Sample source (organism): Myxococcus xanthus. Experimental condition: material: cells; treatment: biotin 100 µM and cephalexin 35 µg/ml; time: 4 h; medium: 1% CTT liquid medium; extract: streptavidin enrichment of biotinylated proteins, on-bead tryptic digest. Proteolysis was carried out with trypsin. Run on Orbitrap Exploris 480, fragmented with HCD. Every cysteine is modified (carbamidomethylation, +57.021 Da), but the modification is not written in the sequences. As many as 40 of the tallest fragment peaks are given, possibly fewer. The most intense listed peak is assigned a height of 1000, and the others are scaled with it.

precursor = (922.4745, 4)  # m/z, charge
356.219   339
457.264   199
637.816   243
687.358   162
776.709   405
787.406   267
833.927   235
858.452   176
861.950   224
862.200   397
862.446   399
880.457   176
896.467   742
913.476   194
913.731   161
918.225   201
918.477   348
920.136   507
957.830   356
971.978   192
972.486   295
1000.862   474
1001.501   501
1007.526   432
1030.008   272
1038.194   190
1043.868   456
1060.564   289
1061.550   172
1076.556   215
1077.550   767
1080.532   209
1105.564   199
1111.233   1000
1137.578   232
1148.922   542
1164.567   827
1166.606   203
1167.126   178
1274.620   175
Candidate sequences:
* LEITTEELANTIHAHPTLSEIVHEGAEATLGHPR: good, 90%
Elemental formula: C160H256N46O54 | Share of listed intensity explained: 63% | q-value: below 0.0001 | Precursor neutral mass: 3685.869 Da | Order not fixed by the main ion series: L1-E2, T11-H15, P16-V22, E24-A26, E27-R34
Peak assignments: {"y31+++": 1111.233, "y30+++": 1077.550, "y25+++": 896.467, "y32+++": 1148.922, "y26+++": 920.136, "y28+++": 1000.862, "y29+++": 1043.868, "y19++": 1007.526, "y8-H2O+": 862.446, "y32++++ iso1": 862.200, "y27+++": 957.830, "parent-NH3++++ iso1": 918.477, "b3+": 356.219, "y12++": 637.816, "y11+": 1137.578, "y32++++": 861.950, "parent-NH3++++": 918.225, "b4+": 457.264, "y8+": 880.457, "y24+++": 858.452, "y12+": 1274.620, "b6+": 687.358}